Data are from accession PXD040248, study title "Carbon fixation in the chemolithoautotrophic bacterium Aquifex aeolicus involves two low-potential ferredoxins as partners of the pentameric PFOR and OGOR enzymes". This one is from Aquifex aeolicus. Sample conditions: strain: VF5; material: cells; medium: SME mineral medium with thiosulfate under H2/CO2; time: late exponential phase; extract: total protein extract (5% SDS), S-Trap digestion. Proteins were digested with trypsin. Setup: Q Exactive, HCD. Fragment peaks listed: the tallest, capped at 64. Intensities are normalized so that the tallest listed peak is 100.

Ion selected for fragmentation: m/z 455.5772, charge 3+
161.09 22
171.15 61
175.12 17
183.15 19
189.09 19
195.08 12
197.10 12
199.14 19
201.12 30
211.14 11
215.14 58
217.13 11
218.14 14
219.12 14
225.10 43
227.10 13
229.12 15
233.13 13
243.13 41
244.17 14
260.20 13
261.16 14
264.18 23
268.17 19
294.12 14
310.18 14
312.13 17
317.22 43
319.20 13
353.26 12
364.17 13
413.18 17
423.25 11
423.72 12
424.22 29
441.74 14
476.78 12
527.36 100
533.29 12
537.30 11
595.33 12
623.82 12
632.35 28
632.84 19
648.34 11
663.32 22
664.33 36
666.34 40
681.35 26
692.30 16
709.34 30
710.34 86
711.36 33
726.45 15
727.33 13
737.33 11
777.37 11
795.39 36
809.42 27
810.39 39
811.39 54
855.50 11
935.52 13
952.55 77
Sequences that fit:
#1 TSSHPEAQPIGLK	high
Mods: none; Monoisotopic mass: 1363.7096 Da; Explained intensity: 30%; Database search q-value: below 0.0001; Species: Aquifex aeolicus
Assignments: 260.20 -> y2, 317.22 -> y3, 527.36 -> y5, 264.18 -> y5(2+), 726.45 -> y7, 855.50 -> y8, 952.55 -> y9, 476.78 -> y9(2+), 632.35 -> y12(2+), 189.09 -> b2, 413.18 -> b4, 935.52 -> y9-NH3, 623.82 -> y12-NH3(2+), 692.30 -> b7-H2O, 161.09 -> a2, 268.17 -> internal-PIG, 294.12 -> internal-SSH-H2O, 312.13 -> internal-SSH